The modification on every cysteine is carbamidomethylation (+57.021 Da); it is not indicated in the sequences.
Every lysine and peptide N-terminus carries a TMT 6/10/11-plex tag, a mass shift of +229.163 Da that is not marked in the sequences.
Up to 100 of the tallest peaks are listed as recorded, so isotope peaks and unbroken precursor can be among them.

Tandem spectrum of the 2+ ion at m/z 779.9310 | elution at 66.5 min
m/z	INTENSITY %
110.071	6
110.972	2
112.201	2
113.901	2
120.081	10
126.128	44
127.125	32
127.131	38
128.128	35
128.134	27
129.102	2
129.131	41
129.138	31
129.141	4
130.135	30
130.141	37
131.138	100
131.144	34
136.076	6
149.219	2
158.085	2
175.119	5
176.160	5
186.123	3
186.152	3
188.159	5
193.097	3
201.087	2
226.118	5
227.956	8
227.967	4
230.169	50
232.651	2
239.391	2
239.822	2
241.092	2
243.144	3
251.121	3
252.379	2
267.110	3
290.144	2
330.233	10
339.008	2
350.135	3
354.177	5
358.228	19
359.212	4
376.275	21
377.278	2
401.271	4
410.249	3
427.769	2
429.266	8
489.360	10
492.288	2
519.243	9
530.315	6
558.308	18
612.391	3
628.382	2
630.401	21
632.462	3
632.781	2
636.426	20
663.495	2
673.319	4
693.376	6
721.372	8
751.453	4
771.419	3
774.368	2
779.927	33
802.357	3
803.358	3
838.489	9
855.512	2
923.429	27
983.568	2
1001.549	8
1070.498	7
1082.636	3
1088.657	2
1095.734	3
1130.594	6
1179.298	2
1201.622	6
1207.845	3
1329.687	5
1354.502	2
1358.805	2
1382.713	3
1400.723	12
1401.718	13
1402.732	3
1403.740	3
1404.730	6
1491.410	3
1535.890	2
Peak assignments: 376.28 y1 +K, 489.36 y2 +L, 636.43 y3 +F, 751.45 y4 +D, 838.49 y5 +S, 1001.55 y6 +Y, 1130.59 y7 +E, 1201.62 y8 +A, 358.23 b1 +Q, 429.27 b2 +A, 558.31 b3 +E, 721.37 b4 +Y, 923.43 b6 +SD, 1070.50 b7 +F, 330.23 a1, 401.27 a2, 530.32 a3, 693.38 a4, 771.42 precursor-NH3^2, 779.93 precursor^2, 201.09 int. AE, 350.14 int. SDF, 120.08 F immonium, 136.08 Y immonium, 230.17 intact tag, 126.13 tag reporter, 127.13 tag reporter, 127.13 tag reporter, 128.13 tag reporter, 128.13 tag reporter, 129.13 tag reporter, 129.14 tag reporter, 129.14 tag reporter, 130.14 tag reporter, 130.14 tag reporter, 131.14 tag reporter, 131.14 tag reporter, 377.28 y1 isotope
Interpretation: QAEYSDFLK
Certainty: 99%
Formula: C66[13C]8H113N13[15N]2O21
Theoretical neutral mass: 1557.8445 Da
Error: +1.9 ppm
Cleavages seen: 8 of 8
Protein match: cGMP-dependent protein kinase, isozyme 2 forms cD4/T1/T3A/T3B (for, Q03043)
Residues the ladder does not order: none

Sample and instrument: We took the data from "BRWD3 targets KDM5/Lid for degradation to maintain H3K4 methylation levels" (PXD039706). Species: Drosophila melanogaster. Sample details: material: embryos; time: 18-24 h after egg laying; extract: anti-HA immunoprecipitation; mixed conditions: BRWD3-HA IP and Oregon-R control IP, 3 replicates each. Proteins were subjected to digestion with trypsin. The fragmentation method was HCD, and the measurements were made on Orbitrap Fusion.